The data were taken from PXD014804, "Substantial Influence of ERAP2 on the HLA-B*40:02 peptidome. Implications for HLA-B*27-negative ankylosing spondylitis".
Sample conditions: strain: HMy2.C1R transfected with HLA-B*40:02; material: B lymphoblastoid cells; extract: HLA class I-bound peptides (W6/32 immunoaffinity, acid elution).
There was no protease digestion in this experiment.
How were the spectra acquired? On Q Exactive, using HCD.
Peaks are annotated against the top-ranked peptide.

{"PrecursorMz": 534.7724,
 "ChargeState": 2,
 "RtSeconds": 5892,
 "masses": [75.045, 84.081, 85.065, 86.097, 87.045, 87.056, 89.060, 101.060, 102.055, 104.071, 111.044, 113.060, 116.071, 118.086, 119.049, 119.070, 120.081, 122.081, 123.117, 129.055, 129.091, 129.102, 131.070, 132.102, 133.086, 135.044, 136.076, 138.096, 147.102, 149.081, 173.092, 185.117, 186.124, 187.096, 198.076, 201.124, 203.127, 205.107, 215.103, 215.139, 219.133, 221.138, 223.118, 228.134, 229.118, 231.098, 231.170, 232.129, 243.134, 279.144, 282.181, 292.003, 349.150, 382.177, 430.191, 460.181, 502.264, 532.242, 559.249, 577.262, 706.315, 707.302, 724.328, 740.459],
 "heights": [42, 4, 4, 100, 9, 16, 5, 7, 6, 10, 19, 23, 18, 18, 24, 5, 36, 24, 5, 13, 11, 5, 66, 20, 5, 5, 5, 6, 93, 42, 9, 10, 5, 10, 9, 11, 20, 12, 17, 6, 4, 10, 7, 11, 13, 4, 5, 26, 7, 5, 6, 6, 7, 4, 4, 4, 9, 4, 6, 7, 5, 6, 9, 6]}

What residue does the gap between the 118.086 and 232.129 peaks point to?
Measured gap 114.043 versus residue mass 114.043: a match to asparagine (N).

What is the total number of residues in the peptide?
9 residues in total.

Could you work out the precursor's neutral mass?
By the relation M = (m/z − 1.00728) × 2, M is 1067.530 Da.

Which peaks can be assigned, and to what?
86.097,L/I immonium
87.056,N immonium
102.055,E immonium
118.086,y1
120.081,F immonium
201.124,a2
215.103,y2-17
229.118,b2
232.129,y2
349.150,int NSF
382.177,int SFF
430.191,b4
559.249,b5-18
577.262,b5
706.315,b6-18
707.302,b6-17
724.328,b6

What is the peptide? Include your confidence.
VENSFFLNV (prob. 99%)

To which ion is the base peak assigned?
The ion at m/z 86.097 is L/I immonium, corresponding to the immonium ion of leucine or isoleucine.

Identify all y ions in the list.
y1 and y2.